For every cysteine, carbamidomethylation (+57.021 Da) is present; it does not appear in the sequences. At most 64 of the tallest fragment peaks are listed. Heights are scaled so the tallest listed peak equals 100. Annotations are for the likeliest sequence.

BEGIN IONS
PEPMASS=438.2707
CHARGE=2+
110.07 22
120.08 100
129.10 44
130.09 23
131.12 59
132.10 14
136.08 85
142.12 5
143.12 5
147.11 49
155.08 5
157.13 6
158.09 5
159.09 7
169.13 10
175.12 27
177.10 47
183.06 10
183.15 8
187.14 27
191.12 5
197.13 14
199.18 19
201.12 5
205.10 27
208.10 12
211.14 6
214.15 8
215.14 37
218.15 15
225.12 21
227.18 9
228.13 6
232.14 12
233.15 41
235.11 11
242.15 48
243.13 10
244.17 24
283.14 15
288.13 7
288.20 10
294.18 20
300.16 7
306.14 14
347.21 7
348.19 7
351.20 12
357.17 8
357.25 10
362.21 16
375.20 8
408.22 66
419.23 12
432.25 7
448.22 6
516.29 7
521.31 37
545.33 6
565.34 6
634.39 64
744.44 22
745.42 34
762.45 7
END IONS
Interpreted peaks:
147.11 → y(1)
294.18 → y(2)
351.20 → y(3)
408.22 → y(4)
521.31 → y(5)
634.39 → y(6)
762.45 → y(7)
242.15 → b(2)
129.10 → y(1)-18
130.09 → y(1)-17
745.42 → y(7)-17
225.12 → b(2)-17
565.34 → b(6)-17
214.15 → a(2)
228.13 → int IGG
375.20 → int IGGF
120.08 → immonium F
Best candidate: LQLIGGFK
Conf.: firm
Theoretical neutral mass: 874.5276 Da; Matched intensity: 42%; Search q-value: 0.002; Stretches of unproven order: none

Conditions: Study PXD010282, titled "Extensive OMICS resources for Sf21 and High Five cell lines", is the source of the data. Organisms in this study: Spodoptera frugiperda and Trichoplusia ni. The sample: strain: Sf21; material: cells; extract: tryptic peptides, high pH reversed-phase prefractionated; method: MaxQuant Andromeda peak list, HCD FTMS. Digested with trypsin. Peaks come from MaxQuant's processed lists, in which most multiply charged fragments are given as 1+.